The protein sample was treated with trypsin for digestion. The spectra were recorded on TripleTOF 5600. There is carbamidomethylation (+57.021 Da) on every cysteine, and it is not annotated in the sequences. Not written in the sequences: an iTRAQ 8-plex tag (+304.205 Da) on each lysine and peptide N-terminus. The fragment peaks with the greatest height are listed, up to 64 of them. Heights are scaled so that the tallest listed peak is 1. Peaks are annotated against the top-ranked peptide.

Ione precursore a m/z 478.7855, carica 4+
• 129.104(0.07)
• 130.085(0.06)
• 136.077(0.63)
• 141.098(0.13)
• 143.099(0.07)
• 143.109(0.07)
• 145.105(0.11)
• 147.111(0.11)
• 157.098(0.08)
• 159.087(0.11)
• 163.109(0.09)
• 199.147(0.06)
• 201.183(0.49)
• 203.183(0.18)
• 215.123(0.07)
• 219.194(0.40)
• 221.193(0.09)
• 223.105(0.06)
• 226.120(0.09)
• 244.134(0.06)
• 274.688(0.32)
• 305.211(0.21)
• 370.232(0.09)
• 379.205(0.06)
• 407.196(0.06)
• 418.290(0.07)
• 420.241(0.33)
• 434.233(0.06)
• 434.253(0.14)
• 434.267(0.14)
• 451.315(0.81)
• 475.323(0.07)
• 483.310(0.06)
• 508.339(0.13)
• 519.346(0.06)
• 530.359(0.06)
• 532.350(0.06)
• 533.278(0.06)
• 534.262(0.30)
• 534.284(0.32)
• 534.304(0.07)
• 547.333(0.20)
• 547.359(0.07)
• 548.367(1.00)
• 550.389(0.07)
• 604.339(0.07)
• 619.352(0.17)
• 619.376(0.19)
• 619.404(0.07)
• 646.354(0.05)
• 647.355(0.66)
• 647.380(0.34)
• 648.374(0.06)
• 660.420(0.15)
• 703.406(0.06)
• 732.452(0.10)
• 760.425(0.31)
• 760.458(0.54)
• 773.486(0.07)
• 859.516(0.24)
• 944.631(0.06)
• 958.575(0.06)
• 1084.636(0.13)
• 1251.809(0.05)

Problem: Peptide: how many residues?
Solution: A total of 13 residues.

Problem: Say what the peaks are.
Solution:
m/z 451.315: y1+
m/z 548.367: y2+
m/z 274.688: y2++
m/z 420.241: b1+
m/z 534.284: b3+
m/z 647.355: b4+
m/z 760.458: b5+
m/z 859.516: b6+
m/z 958.575: b7+
m/z 530.359: y2-H2O+
m/z 1084.636: b9-H2O+
m/z 732.452: a5+
m/z 136.077: Imm-Y
m/z 305.211: cleaved tag

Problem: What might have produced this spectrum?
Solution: N[+0.9840]GGLIVVGSYVPK - 99%

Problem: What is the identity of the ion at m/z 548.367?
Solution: m/z 548.367 is y2+: the last 2 residues (PK), charge 1+.

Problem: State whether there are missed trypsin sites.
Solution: Missed sites: 0.

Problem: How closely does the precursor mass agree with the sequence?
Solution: theoretical_mz=478.7895; error=-8.4 ppm.

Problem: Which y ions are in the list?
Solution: y1 and y2.